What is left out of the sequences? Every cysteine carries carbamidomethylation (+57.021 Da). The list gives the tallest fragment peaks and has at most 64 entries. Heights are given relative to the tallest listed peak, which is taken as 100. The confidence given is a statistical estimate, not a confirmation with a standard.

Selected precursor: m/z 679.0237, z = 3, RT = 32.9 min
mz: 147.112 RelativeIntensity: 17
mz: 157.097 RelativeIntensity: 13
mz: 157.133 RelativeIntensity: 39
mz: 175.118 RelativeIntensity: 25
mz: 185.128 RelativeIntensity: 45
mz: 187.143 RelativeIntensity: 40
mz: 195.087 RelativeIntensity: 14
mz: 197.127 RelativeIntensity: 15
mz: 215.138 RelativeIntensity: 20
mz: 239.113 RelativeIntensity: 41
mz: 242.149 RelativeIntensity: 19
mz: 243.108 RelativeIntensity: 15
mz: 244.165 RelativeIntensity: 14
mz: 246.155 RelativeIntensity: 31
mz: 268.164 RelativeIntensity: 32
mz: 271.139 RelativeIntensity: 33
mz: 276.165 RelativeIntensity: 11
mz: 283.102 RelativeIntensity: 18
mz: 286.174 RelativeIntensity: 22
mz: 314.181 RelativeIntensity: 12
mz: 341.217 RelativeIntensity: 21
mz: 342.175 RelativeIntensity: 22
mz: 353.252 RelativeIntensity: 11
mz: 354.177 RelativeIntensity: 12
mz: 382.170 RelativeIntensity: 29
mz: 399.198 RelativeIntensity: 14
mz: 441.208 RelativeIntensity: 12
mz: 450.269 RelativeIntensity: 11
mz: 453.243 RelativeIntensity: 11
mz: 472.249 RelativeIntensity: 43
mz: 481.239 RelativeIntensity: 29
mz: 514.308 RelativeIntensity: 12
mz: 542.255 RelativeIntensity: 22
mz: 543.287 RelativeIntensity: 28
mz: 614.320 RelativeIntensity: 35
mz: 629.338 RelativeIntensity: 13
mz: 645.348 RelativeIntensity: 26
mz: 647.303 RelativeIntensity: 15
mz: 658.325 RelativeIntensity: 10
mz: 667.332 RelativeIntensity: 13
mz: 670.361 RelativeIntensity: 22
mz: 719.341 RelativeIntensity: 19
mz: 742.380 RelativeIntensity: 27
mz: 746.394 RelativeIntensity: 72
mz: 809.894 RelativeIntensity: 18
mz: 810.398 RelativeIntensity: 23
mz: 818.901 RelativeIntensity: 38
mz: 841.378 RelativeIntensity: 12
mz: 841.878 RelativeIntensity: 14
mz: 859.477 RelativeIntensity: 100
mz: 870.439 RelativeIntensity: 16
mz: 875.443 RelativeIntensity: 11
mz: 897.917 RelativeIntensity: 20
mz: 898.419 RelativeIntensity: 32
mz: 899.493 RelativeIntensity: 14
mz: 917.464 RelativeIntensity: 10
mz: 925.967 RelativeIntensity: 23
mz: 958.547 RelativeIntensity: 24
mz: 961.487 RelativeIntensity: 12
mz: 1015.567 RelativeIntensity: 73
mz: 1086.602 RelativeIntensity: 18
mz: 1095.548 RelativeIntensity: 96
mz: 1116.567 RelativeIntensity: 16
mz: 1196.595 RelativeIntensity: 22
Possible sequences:
1. IATITTTHTPQQQAAPEAR, probability 99%
Molecular formula: C86H143N27O30
Calculated monoisotopic mass: 2034.0494 Da
Explained intensity: 40%
Taxon: Sparus aurata
Assigned peaks:
mz: 147.112 RelativeIntensity: 17 id: none
mz: 157.097 RelativeIntensity: 13 id: none
mz: 157.133 RelativeIntensity: 39 id: a2
mz: 175.118 RelativeIntensity: 25 id: y1
mz: 185.128 RelativeIntensity: 45 id: b2
mz: 187.143 RelativeIntensity: 40 id: none
mz: 195.087 RelativeIntensity: 14 id: none
mz: 197.127 RelativeIntensity: 15 id: none
mz: 215.138 RelativeIntensity: 20 id: none
mz: 239.113 RelativeIntensity: 41 id: none
mz: 242.149 RelativeIntensity: 19 id: none
mz: 243.108 RelativeIntensity: 15 id: none
mz: 244.165 RelativeIntensity: 14 id: none
mz: 246.155 RelativeIntensity: 31 id: y2
mz: 268.164 RelativeIntensity: 32 id: b3-H2O
mz: 271.139 RelativeIntensity: 33 id: none
mz: 276.165 RelativeIntensity: 11 id: none
mz: 283.102 RelativeIntensity: 18 id: none
mz: 286.174 RelativeIntensity: 22 id: b3
mz: 314.181 RelativeIntensity: 12 id: none
mz: 341.217 RelativeIntensity: 21 id: none
mz: 342.175 RelativeIntensity: 22 id: none
mz: 353.252 RelativeIntensity: 11 id: none
mz: 354.177 RelativeIntensity: 12 id: internal PQQ
mz: 382.170 RelativeIntensity: 29 id: none
mz: 399.198 RelativeIntensity: 14 id: none
mz: 441.208 RelativeIntensity: 12 id: internal TTTH
mz: 450.269 RelativeIntensity: 11 id: none
mz: 453.243 RelativeIntensity: 11 id: none
mz: 472.249 RelativeIntensity: 43 id: y4
mz: 481.239 RelativeIntensity: 29 id: none
mz: 514.308 RelativeIntensity: 12 id: none
mz: 542.255 RelativeIntensity: 22 id: none
mz: 543.287 RelativeIntensity: 28 id: y5
mz: 614.320 RelativeIntensity: 35 id: y6
mz: 629.338 RelativeIntensity: 13 id: none
mz: 645.348 RelativeIntensity: 26 id: none
mz: 647.303 RelativeIntensity: 15 id: none
mz: 658.325 RelativeIntensity: 10 id: y12-H2O++
mz: 667.332 RelativeIntensity: 13 id: y12++
mz: 670.361 RelativeIntensity: 22 id: none
mz: 719.341 RelativeIntensity: 19 id: none
mz: 742.380 RelativeIntensity: 27 id: y7
mz: 746.394 RelativeIntensity: 72 id: none
mz: 809.894 RelativeIntensity: 18 id: y15-H2O++
mz: 810.398 RelativeIntensity: 23 id: y15-H2O++ isotope
mz: 818.901 RelativeIntensity: 38 id: y15++
mz: 841.378 RelativeIntensity: 12 id: none
mz: 841.878 RelativeIntensity: 14 id: none
mz: 859.477 RelativeIntensity: 100 id: none
mz: 870.439 RelativeIntensity: 16 id: y8
mz: 875.443 RelativeIntensity: 11 id: y16++
mz: 897.917 RelativeIntensity: 20 id: none
mz: 898.419 RelativeIntensity: 32 id: none
mz: 899.493 RelativeIntensity: 14 id: none
mz: 917.464 RelativeIntensity: 10 id: none
mz: 925.967 RelativeIntensity: 23 id: y17++
mz: 958.547 RelativeIntensity: 24 id: none
mz: 961.487 RelativeIntensity: 12 id: y18++
mz: 1015.567 RelativeIntensity: 73 id: none
mz: 1086.602 RelativeIntensity: 18 id: none
mz: 1095.548 RelativeIntensity: 96 id: y10
mz: 1116.567 RelativeIntensity: 16 id: none
mz: 1196.595 RelativeIntensity: 22 id: y11
Probable co-eluting peptide: VGNAGVITMNRPK (2+), giving 147.112: y1, 157.097: b2, 244.165: y2, 271.139: b3, 342.175: b4, 399.198: b5, 514.308: y4, 645.348: y5, 746.394: y6, 859.477: y7, 958.547: y8, 1015.567: y9, 1086.602: y10

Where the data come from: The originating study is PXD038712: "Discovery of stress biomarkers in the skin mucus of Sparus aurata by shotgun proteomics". The sample derives from Sparus aurata. Sample details: material: skin mucus; treatment: hypoxia. Protein digestion was performed with trypsin. Recorded on Q Exactive.